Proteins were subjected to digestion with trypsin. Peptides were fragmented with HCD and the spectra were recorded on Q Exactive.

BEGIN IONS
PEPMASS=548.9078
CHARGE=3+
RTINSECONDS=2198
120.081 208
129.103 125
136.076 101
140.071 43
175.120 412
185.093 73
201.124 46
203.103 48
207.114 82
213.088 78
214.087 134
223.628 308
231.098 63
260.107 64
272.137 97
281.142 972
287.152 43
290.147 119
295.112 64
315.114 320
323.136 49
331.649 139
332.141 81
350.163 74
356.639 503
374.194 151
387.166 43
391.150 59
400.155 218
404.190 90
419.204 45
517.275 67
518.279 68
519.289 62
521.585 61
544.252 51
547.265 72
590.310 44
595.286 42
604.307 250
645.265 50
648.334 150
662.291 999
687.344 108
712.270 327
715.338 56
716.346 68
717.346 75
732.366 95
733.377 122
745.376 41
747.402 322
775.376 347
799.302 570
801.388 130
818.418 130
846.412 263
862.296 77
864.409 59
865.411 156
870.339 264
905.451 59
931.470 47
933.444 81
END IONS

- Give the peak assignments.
  y(1) +R at 175.120 | y(2) +D at 290.147 | y(3)^2 +R at 223.628 | y(4)^2 +D at 281.142 | y(5) +C(+47.98) at 712.270 | y(5)^2 at 356.639 | y(6) +S at 799.302 | y(6)^2 at 400.155 | y(7) +A at 870.339 | b(3) +FRD at 419.204 | b(4) +Q at 547.265 | b(5) +D at 662.291 | b(5)^2 at 331.649 | b(6) +L at 775.376 | b(7) +A at 846.412 | b(8) +S at 933.444 | y(2)-18 at 272.137 | y(4)-17 at 544.252 | y(6)-18^2 at 391.150 | b(2)-17 at 287.152 | b(5)-17 at 645.265 | b(5)-17^2 at 323.136 | a(7) at 818.418 | a(8) at 905.451 | int(DRD) at 387.166 | imm F at 120.081

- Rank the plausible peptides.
  FRDQDLASC(+47.98)DRDR
Confidence: high